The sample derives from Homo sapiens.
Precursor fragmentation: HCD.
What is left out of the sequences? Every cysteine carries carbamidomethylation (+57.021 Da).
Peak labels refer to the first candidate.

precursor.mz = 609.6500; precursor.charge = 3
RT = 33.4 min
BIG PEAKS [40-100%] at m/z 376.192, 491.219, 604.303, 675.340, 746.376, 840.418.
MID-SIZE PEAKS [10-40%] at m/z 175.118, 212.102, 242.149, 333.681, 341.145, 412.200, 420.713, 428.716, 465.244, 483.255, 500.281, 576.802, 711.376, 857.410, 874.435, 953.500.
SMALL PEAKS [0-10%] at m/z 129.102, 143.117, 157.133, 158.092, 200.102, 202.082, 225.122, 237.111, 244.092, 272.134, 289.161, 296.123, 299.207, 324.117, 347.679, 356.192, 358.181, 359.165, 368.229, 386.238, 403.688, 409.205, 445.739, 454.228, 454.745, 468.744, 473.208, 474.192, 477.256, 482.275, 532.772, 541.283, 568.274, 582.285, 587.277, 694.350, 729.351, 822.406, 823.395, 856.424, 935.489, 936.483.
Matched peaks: y1-NH3 = 158.092, y1 = 175.118, int(QA) = 200.102, int(SN) = 202.082, y4-H2O^2 = 237.111, int(LQ) = 242.149, y2-NH3 = 272.134, y2 = 289.161, b7-NH3^2 = 347.679, b7^2 = 356.192, y3-H2O = 358.181, y3-NH3 = 359.165, y3 = 376.192, b8-NH3^2 = 412.200, b8^2 = 420.713, y8-H2O^2 = 428.716, b9-NH3^2 = 468.744, y4-H2O = 473.208, y4-NH3 = 474.192, b9^2 = 477.256, y4 = 491.219, b10-NH3^2 = 532.772, b10^2 = 541.283, b11^2 = 576.802, y5-NH3 = 587.277, y5 = 604.303, y6 = 675.340, b7-NH3 = 694.350, b7 = 711.376, y7-NH3 = 729.351, y7 = 746.376, b8-H2O = 822.406, b8-NH3 = 823.395, b8 = 840.418, y8-H2O = 856.424, y8-NH3 = 857.410, y8 = 874.435, b9-H2O = 935.489, b9-NH3 = 936.483, b9 = 953.500
Top hit: (ac)-RALSSPGELQAAIDSNR, very strong
Chemical formula: C75H127N25O28; Calculated monoisotopic mass: 1825.9282 Da; Protein match: AT-rich interactive domain-containing protein 3C (ARID3C, A6NKF2); Protein positions: 205-221; Observed mass: 1825.928 Da; Order not fixed by the main ion series: R1-G7